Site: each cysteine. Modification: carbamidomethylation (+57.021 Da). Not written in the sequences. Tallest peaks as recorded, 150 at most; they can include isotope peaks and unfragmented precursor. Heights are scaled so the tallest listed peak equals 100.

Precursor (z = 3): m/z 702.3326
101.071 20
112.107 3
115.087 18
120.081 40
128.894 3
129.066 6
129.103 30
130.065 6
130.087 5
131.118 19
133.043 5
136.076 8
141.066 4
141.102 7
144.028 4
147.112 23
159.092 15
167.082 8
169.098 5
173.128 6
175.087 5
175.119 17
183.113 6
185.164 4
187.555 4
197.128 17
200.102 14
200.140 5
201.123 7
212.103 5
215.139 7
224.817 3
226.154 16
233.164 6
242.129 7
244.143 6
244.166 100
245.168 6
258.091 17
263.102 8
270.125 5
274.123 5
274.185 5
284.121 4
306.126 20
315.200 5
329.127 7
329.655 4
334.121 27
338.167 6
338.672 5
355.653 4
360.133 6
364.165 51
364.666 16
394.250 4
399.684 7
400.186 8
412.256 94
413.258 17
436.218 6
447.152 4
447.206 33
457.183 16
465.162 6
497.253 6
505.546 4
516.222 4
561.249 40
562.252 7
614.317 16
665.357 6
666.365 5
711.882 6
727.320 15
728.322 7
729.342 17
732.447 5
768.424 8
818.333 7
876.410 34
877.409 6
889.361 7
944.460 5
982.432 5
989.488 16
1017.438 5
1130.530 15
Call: M[+15.9949]WINPCAQVIFDSDPAPK (very strong, 99%)
Modifications: oxidation on M1
Molecular formula: C94H141N23O28S2
Error: +0.1 ppm
Matched intensity: 65%
Backbone bonds with an ion: 14 of 17
Measured neutral mass: 2103.976 Da
Order not fixed by the main ion series: M1-W2, P5-C6, S13-D14
Peak labels: 101.071 = Q immonium; 120.081 = F immonium; 129.103 = y1-H2O; 130.087 = y1-NH3; 133.043 = C(cam) immonium; 141.102 = int. PA-CO; 147.112 = y1; 159.092 = W immonium; 169.098 = int. PA; 200.102 = int. AQ; 212.103 = int. NP; 226.154 = y2-H2O; 244.166 = y2; 245.168 = y2 13C; 258.091 = int. PC; 263.102 = int. FD; 270.125 = b2-CH4SO; 284.121 = int. DPA; 306.126 = a2; 315.200 = y3; 329.127 = int. PCA; 334.121 = b2; 360.133 = int. CAQ; 412.256 = y4; 413.258 = y4 13C; 447.206 = b3; 457.183 = int. PCAQ; 465.162 = int. FDSD; 497.253 = b4-CH4SO; 561.249 = b4; 562.252 = b4 13C; 614.317 = y6; 729.342 = y7; 818.333 = b6; 876.410 = y8; 877.409 = y8 13C; 889.361 = b7; 989.488 = y9; 1017.438 = b8

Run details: The biological source of the sample is Homo sapiens. Recorded for this sample: strain: primary human umbilical vein endothelial cells (HUVEC); material: cells; extract: nuclear protein fraction; treatment: untreated control; method: Q Exactive, data-dependent label-free. Peptides were produced with trypsin as the protease. Which fragmentation method? HCD.